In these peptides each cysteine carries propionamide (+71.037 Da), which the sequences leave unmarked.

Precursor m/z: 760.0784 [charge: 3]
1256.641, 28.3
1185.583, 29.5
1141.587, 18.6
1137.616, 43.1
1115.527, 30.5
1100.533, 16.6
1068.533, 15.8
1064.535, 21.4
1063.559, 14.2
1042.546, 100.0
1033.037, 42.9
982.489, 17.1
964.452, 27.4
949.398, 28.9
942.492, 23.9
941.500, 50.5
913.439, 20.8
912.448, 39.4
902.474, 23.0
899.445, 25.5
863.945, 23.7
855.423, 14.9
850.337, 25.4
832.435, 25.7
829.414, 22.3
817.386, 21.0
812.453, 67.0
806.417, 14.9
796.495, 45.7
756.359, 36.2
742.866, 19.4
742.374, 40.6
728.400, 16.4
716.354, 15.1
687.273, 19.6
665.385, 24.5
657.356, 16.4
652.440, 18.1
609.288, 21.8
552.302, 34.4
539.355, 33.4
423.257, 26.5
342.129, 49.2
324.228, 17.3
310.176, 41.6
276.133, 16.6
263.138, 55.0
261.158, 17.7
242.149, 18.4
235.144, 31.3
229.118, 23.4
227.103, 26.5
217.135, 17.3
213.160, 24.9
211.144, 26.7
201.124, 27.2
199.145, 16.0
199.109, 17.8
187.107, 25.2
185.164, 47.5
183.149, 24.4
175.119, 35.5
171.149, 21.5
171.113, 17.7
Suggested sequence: KSPIILGSPEDVTEFLEIYK (99%)
Mods: none
Elemental formula: C106H168N22O33
Theoretical neutral mass: 2277.2144 Da
Explained intensity: 33%
Cleavages seen: 12 of 19
Fragment matches:
199.109: b2-NH3
310.176: y2
324.228: internal PII
342.129: internal PED
423.257: y3
539.355: b5
552.302: y4
652.440: b6
665.385: y5
796.495: b8
812.453: y6
941.500: y7
1042.546: y8
1137.616: b11
1256.641: y10

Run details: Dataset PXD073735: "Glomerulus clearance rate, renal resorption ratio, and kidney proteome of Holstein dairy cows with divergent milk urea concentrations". Species sampled: Bos taurus. Sample details: strain: German Holstein; material: kidney cortex and medulla; medium: total mixed ration, 15% crude protein. Cleaved with trypsin. Tandem mass spectra were obtained on Q Exactive HF.